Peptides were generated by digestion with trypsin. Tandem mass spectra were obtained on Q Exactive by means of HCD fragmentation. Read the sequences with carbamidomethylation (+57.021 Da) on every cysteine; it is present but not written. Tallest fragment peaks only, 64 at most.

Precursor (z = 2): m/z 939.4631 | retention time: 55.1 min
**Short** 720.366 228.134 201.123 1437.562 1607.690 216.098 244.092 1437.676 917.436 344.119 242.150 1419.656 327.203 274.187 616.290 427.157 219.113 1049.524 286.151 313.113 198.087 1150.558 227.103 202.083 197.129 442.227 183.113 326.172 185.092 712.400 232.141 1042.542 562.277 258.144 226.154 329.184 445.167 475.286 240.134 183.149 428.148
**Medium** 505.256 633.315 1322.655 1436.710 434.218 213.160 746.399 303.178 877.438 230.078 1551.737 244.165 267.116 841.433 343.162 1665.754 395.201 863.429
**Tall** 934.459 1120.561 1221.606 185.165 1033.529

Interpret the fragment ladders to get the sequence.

Precursor record: m/z 939.4631 | charge 2+ | neutral mass 1876.912 Da.

In the y series, reading runs from the C-terminus and begins at water plus a proton (19.018):
y ion 303.178: +284.160 = a mass that would fit Q + R
y ion 434.218: +131.040 = M
y ion 505.256: +71.038 = A
y ion 633.315: +128.059 = Q
y ion 746.399: +113.084 = L/I
y ion 877.438: +131.039 = M
y ion 934.459: +57.021 = G
y ion 1033.529: +99.070 = V
y ion 1120.561: +87.032 = S
y ion 1221.606: +101.045 = T
y ion 1322.655: +101.049 = T
y ion 1436.710: +114.055 = N
y ion 1551.737: +115.027 = D
Subtract the last y ion from the whole peptide (MH+): 326.18 = a gap of unknown composition

b ions read from the N-terminal end; the starting point is a proton (1.007):
b2 213.160: +212.153 = a mass that would fit L/I + V
b3 327.203: +114.043 = N
b4 442.227: +115.024 = D

Result: <212.153>NDNTTSVGMLQAM<284.160>, incomplete where a mass is shown. Leu and Ile weigh the same, so both are written L.

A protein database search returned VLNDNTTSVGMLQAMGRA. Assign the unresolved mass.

212.153 Da is VL, whose residues add up to 212.152.
284.160 Da is GRA, whose residues add up to 284.160.
Total: 1876.914 Da calculated, 1876.912 Da from the precursor.

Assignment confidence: 0.99
What each peak is: a2 at 185.17 | int(NT-H2O) at 198.09 | int(ND-CO) at 202.08 | b2 at 213.16 | int(NT) at 216.10 | int(LN) at 228.13 | int(ND) at 230.08 | int(LQ) at 242.15 | y3-NH3 at 286.15 | y3 at 303.18 | b3 at 327.20 | int(LND) at 343.16 | int(NDN) at 344.12 | y4 at 434.22 | b4 at 442.23 | int(NDNT) at 445.17 | y5 at 505.26 | y6-NH3 at 616.29 | y6 at 633.32 | y7 at 746.40 | y8 at 877.44 | y9-NH3 at 917.44 | y9 at 934.46 | y10 at 1033.53 | y11 at 1120.56 | y12 at 1221.61 | y13 at 1322.66 | y14 at 1436.71 | y15 at 1551.74